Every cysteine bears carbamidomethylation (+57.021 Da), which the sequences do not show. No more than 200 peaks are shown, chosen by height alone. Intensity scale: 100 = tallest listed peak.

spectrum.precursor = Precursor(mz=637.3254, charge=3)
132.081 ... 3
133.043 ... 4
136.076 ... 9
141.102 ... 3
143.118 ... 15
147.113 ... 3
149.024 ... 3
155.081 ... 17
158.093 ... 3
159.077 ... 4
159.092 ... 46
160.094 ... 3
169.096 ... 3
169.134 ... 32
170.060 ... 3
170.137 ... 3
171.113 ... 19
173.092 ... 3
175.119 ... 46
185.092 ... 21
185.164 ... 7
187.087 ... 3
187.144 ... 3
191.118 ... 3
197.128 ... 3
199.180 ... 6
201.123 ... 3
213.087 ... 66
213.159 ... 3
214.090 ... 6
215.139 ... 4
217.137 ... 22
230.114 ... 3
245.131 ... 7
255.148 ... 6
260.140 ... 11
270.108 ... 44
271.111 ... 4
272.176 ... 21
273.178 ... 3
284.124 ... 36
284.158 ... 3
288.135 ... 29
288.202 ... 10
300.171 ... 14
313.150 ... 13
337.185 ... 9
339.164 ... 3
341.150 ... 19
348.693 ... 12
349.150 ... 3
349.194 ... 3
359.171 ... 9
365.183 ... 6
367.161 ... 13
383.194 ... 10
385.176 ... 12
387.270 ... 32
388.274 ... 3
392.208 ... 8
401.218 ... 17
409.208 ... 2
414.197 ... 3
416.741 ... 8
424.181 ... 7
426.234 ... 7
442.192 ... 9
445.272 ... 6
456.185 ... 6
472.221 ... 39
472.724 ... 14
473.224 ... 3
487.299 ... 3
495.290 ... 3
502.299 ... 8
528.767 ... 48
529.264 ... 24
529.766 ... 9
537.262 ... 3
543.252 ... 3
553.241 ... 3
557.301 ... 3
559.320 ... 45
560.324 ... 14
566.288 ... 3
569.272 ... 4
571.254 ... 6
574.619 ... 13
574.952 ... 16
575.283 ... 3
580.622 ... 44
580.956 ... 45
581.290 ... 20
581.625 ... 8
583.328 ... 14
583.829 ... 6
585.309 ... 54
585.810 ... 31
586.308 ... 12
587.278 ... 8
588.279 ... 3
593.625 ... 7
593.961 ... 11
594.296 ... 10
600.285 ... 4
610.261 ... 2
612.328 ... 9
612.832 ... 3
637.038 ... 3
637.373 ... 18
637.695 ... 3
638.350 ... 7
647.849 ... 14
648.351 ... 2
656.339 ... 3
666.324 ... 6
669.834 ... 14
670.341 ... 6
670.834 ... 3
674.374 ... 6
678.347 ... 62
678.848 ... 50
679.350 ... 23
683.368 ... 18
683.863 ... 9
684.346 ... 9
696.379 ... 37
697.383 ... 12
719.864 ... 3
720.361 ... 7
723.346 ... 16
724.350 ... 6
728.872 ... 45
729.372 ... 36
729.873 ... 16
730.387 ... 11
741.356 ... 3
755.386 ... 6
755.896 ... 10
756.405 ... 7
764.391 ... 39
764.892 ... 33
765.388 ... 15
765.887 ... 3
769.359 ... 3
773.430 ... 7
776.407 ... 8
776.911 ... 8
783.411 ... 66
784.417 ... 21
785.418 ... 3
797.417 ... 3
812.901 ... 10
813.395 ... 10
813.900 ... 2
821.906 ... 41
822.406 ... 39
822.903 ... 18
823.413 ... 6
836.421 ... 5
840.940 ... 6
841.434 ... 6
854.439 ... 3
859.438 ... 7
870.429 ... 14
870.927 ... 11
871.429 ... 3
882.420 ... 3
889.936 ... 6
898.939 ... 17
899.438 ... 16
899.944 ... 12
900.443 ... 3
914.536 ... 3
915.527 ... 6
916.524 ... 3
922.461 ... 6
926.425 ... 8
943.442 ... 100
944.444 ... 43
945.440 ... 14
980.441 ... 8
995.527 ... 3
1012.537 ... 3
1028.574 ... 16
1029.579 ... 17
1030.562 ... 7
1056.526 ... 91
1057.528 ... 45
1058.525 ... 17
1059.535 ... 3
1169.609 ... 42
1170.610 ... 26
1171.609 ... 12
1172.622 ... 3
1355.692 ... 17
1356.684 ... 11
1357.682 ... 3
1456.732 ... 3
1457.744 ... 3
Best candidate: LGPDATWLLCSHGDVIR (prob. 0.99)
Formula: C84H132N24O25S
Mass error: +1.4 ppm
Intensity explained: 76%
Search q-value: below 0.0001
Source protein: Phosphatase (FRAAL2854, Q0RLV6)
Organism: Frankia alni
Measured neutral mass: 1908.954 Da
Order not shown by the fragments: none
Peak identities: 133.043 is immonium C(cam) | 143.118 is a2 | 155.081 is int(GP) | 158.093 is y1-NH3 | 159.092 is immonium W | 160.094 is immonium W M+1 | 171.113 is b2 | 173.092 is int(AT) | 175.119 is y1 | 185.092 is int(PD-CO) | 185.164 is int(VI-CO) | 213.087 is int(PD) | 213.159 is int(VI) | 214.090 is int(PD) M+1 | 260.140 is int(TW-CO) | 270.108 is int(GPD) | 271.111 is int(GPD) M+1 | 272.176 is int(WL-CO) | 273.178 is int(WL-CO) M+1 | 284.124 is int(PDA) | 288.135 is int(TW) | 288.202 is y2 | 300.171 is int(WL) | 348.693 is y6²⁺ | 349.194 is y6²⁺ M+1 | 359.171 is int(ATW) | 365.183 is b4-H2O | 383.194 is b4 | 387.270 is y3 | 388.274 is y3 M+1 | 392.208 is y7²⁺ | 401.218 is int(TWL) | 472.221 is y8²⁺ | 472.724 is y8²⁺ M+1 | 473.224 is y8²⁺ M+2 | 502.299 is y4 | 528.767 is y9²⁺ | 529.264 is y9²⁺ M+1 | 529.766 is y9²⁺ M+2 | 537.262 is b6-H2O | 559.320 is y5 | 560.324 is y5 M+1 | 571.254 is int(PDATW) | 580.622 is y15³⁺ | 580.956 is y15³⁺ M+1 | 581.290 is y15³⁺ M+2 | 581.625 is y15³⁺ M+3 | 585.309 is y10²⁺ | 585.810 is y10²⁺ M+1 | 586.308 is y10²⁺ M+2 | 669.834 is y11-NH3²⁺ | 670.341 is y11-NH3²⁺ M+1 | 678.347 is y11²⁺ | 678.848 is y11²⁺ M+1 | 679.350 is y11²⁺ M+2 | 696.379 is y6 | 697.383 is y6 M+1 | 719.864 is y12-H2O²⁺ | 720.361 is y12-NH3²⁺ | 723.346 is b7-H2O | 724.350 is b7-H2O M+1 | 728.872 is y12²⁺ | 729.372 is y12²⁺ M+1 | 729.873 is y12²⁺ M+2 | 741.356 is b7 | 755.386 is y13-H2O²⁺ | 764.391 is y13²⁺ | 764.892 is y13²⁺ M+1 | 765.388 is y13²⁺ M+2 | 765.887 is y13²⁺ M+3 | 783.411 is y7 | 784.417 is y7 M+1 | 785.418 is y7 M+2 | 812.901 is y14-H2O²⁺ | 821.906 is y14²⁺ | 822.406 is y14²⁺ M+1 | 822.903 is y14²⁺ M+2 | 854.439 is b8 | 870.429 is y15²⁺ | 870.927 is y15²⁺ M+1 | 871.429 is y15²⁺ M+2 | 889.936 is y16-H2O²⁺ | 898.939 is y16²⁺ | 899.438 is y16²⁺ M+1 | 899.944 is y16²⁺ M+2 | 900.443 is y16²⁺ M+3 | 943.442 is y8 | 944.444 is y8 M+1 | 945.440 is y8 M+2 | 1056.526 is y9 | 1057.528 is y9 M+1 | 1058.525 is y9 M+2 | 1059.535 is y9 M+3 | 1169.609 is y10 | 1170.610 is y10 M+1 | 1171.609 is y10 M+2 | 1172.622 is y10 M+3 | 1355.692 is y11 | 1356.684 is y11 M+1 | 1357.682 is y11 M+2 | 1456.732 is y12 | 1457.744 is y12 M+1

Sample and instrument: The sample was obtained from Frankia alni ACN14a. Experimental condition: strain: ACN14a. Proteolytic enzyme: trypsin. The data come from Q Exactive.